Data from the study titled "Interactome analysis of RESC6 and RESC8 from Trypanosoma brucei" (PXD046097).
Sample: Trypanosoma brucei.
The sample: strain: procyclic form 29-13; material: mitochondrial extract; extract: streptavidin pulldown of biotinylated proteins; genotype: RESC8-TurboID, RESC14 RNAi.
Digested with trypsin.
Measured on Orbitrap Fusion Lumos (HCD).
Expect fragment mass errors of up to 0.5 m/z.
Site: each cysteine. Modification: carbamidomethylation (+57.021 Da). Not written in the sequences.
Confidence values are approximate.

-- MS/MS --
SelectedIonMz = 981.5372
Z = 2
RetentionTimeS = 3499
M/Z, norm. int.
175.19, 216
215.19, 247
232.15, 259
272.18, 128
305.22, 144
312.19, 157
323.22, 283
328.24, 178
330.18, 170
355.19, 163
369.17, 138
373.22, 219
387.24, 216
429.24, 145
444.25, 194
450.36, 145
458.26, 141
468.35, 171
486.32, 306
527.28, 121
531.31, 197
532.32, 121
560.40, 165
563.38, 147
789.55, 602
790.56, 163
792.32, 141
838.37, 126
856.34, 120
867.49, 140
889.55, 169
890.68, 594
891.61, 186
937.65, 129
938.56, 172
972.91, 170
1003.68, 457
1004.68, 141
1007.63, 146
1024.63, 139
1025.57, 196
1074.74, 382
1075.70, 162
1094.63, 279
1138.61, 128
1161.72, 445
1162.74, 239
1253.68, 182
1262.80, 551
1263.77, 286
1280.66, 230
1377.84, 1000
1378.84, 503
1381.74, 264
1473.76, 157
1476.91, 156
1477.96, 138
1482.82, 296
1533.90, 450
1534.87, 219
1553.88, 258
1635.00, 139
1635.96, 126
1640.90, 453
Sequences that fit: {"VDLTGVDTSAITPEIFKR": "almost certain, 99%"}
Modifications: none; Molecular formula: C87H144N22O29; Calculated monoisotopic mass: 1961.0470 Da; Precursor error: +6.6 ppm; Matched intensity: 60%; Cleavages seen: 14 of 17; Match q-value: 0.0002; From protein: 60S ribosomal protein L6, putative (Tb10.26.0560, Q389K1); Protein positions: 88-105; Protein's organism: Trypanosoma brucei; Precursor neutral mass: 1961.060 Da
Ion assignments:
y12	1377.84
y6	789.55
y7	890.68
y11	1262.80
y12 isotope	1378.84
y8	1003.68
y14	1533.90
y10	1161.72
y9	1074.74
b5	486.32
y11 isotope	1263.77
b14-18	1381.74
b2	215.19
y10 isotope	1162.74
y14 isotope	1534.87
y1	175.19
y7 isotope	891.61
b3	328.24
b5-18	468.35
parent-18^2+	972.91
y6 isotope	790.56
y9 isotope	1075.70
y13	1476.91
y4	563.38
y3	450.36
b4	429.24
y8 isotope	1004.68
a5	458.26
y15	1635.00
y13 isotope	1477.96
y15 isotope	1635.96